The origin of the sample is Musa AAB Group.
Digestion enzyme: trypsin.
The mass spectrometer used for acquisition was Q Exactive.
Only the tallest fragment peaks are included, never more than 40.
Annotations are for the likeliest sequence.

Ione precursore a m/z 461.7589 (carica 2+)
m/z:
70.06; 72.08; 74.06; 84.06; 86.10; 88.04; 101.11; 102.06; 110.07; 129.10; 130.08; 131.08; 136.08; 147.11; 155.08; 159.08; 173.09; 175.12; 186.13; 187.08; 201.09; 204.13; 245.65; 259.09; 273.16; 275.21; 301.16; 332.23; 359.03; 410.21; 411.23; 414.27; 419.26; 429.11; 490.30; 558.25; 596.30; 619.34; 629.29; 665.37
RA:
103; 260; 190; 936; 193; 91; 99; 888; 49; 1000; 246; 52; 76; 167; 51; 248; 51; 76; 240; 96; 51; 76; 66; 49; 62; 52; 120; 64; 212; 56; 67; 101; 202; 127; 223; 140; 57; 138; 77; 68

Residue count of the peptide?
Residues: 9.

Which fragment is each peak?
147.11 → y1
204.13 → y2
414.27 → y4
665.37 → y6
411.23 → y8++
159.08 → b2
129.10 → y1-H2O
74.06 → a1
131.08 → a2
72.08 → Imm-V
86.10 → Imm-L/I
110.07 → Imm-H

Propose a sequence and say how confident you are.
TGVNHPLGK
Certainty: almost certain
Other candidates: none found

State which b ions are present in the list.
b2.